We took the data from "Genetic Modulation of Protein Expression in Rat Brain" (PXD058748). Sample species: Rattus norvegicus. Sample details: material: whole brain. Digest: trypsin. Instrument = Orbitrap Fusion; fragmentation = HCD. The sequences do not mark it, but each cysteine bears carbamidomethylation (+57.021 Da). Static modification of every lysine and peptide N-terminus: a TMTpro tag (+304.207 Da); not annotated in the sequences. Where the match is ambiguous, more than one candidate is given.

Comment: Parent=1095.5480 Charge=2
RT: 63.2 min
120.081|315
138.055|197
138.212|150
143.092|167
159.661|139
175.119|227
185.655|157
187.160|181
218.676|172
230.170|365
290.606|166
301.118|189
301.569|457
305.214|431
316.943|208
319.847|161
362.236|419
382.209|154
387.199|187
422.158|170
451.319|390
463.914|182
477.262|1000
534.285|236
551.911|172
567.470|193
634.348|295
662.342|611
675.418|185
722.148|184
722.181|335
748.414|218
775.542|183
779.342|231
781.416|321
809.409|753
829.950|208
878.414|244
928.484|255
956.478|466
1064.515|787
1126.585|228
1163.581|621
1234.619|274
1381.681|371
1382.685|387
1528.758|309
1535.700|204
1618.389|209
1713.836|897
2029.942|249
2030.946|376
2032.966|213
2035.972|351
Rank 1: GDGQFFAVSVVCSQTGAR
Probability: 0.99
Lower-ranked matches: none in contention
PTMs: only the fixed ones; Error: -2.1 ppm; Share of listed intensity explained: 59%; Backbone bonds with an ion: 11 of 17; Protein's organism: Rattus norvegicus; Stretches of unproven order: S9-V10, C12-A17
Explained peaks:
175.119  y1
779.342  y7
878.414  y8
1064.515  y10
1163.581  y11
1234.619  y12
1381.681  y13
1528.758  y14
1713.836  y16
362.236  b1
477.262  b2
534.285  b3
662.342  b4
809.409  b5
956.478  b6
1126.585  b8
387.199  y4-NH3
634.348  a4
781.416  a5
928.484  a6
120.081  imm(F)
305.214  tag ion
1382.685  y13 iso1